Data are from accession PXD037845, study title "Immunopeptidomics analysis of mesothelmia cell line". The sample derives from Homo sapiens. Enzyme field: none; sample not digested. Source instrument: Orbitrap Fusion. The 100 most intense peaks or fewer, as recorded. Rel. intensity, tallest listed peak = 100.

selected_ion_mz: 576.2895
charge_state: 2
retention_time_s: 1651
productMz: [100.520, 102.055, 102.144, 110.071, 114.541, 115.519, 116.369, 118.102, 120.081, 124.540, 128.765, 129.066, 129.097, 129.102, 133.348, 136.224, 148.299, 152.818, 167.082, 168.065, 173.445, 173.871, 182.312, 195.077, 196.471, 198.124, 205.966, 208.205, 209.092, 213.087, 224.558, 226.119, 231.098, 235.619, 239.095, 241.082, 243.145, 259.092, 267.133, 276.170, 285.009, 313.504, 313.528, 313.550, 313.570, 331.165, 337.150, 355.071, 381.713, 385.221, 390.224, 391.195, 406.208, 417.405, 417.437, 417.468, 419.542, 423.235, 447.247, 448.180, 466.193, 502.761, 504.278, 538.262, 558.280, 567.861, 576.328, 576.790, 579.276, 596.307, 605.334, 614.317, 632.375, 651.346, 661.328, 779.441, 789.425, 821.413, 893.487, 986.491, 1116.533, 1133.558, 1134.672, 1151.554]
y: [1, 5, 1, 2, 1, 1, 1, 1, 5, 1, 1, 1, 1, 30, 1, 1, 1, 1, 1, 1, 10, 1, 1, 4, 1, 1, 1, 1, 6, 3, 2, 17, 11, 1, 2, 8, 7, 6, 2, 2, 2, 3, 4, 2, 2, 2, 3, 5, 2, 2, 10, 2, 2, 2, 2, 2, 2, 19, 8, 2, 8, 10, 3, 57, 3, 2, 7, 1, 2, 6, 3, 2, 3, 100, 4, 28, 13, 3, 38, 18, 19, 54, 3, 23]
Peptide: EENKIDRTF [0.99]
Monoisotopic mass: 1150.5619 Da
Matched intensity: 55%
Backbone bonds with an ion: 7 of 8
Source protein: Meiotic nuclear division protein 1 homolog (MND1, Q9BWT6)
Organism: Homo sapiens
Residues whose order the peaks leave open: none
Fragment ions:
102.055 a1
120.081 F immonium
231.098 a2
241.082 b2-H2O
243.145 internal NK
259.092 b2
267.133 y2
381.713 y6-NH3++
385.221 internal IDR
390.224 y6++
406.208 y3-NH3
423.235 y3
447.247 y7++
502.761 y8-H2O++
538.262 y4
596.307 b5-H2O
614.317 b5
651.346 y5
779.441 y6
893.487 y7
986.491 b8